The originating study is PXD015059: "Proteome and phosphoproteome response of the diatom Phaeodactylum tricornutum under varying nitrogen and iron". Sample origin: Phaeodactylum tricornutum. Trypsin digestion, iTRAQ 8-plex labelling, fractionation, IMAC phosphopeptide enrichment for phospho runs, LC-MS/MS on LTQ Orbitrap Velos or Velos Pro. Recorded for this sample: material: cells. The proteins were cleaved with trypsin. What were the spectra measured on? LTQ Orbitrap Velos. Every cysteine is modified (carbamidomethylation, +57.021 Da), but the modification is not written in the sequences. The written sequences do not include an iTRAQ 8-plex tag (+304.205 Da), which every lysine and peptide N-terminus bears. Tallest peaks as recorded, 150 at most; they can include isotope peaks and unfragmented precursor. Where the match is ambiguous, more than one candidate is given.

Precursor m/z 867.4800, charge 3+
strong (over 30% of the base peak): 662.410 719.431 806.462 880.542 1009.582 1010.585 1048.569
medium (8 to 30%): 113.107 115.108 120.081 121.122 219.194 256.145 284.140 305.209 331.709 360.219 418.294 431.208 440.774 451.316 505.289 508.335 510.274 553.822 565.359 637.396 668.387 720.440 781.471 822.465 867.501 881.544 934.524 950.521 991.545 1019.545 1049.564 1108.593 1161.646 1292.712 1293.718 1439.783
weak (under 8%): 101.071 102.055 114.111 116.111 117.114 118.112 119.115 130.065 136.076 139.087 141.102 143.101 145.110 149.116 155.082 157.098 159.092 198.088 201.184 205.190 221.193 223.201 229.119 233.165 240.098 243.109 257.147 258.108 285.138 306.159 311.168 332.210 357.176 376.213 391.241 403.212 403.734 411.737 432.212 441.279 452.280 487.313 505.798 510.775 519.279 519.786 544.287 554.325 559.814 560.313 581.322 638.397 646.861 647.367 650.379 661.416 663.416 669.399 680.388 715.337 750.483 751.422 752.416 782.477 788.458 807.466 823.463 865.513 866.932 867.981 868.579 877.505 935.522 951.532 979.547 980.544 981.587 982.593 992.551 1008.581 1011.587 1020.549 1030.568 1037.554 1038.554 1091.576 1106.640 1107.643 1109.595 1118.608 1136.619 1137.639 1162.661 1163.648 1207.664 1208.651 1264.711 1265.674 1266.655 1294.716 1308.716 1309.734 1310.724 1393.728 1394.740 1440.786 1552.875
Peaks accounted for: 102.06 [Imm-E], 113.11 [reporter ion], 114.11 [reporter ion], 115.11 [reporter ion], 116.11 [reporter ion], 117.11 [reporter ion], 118.11 [reporter ion], 119.12 [reporter ion], 121.12 [reporter ion], 136.08 [Imm-Y], 155.08 [internal GP], 159.09 [Imm-W], 229.12 [internal VE], 243.11 [internal GGGA], 256.15 [internal PW-CO], 257.15 [internal PW-CO iso1], 284.14 [internal PW], 305.21 [cleaved tag], 331.71 [y4(2+)], 332.21 [y4(2+) iso1], 360.22 [y5(2+)], 403.73 [y6(2+)], 418.29 [b1], 431.21 [internal PWF], 432.21 [internal PWF iso1], 451.32 [y1], 487.31 [b2-H2O], 508.34 [y2], 544.29 [internal PWFL], 565.36 [y3], 581.32 [y11(2+)], 650.38 [b3-H2O], 662.41 [y4], 663.42 [y4 iso1], 668.39 [b3], 719.43 [y5], 720.44 [y5 iso1], 781.47 [b4], 782.48 [b4 iso1], 788.46 [y6-H2O], 806.46 [y6], 807.47 [y6 iso1], 877.51 [y7], 880.54 [b5], 881.54 [b5 iso1], 934.52 [y8], 935.52 [y8 iso1], 981.59 [a6], 982.59 [a6 iso1], 991.55 [y9], 992.55 [y9 iso1], 1009.58 [b6], 1010.59 [b6 iso1], 1011.59 [b6 iso2], 1048.57 [y10], 1049.56 [y10 iso1], 1106.64 [b7], 1107.64 [b7 iso1], 1161.65 [y11], 1264.71 [a8], 1292.71 [b8], 1293.72 [b8 iso1], 1294.72 [b8 iso2], 1308.72 [y12], 1439.78 [b9], 1440.79 [b9 iso1], 1552.88 [b10]
Match: LSYIVEPWFLGGGASGPGGK
Confidence: confident, 99%
Modifications: only the fixed ones
Formula: C108[13C]14H186N28[15N]2O32
Theoretical neutral mass: 2599.4260 Da
Error: -3.0 ppm
Bonds covered: 18 of 19
From protein: Gfo/Idh/MocA-like oxidoreductase N-terminal domain-containing protein (PHATRDRAFT_44510, B7FUC9)
Observed mass: 2599.418 Da
Order not fixed by the main ion series: S2-Y3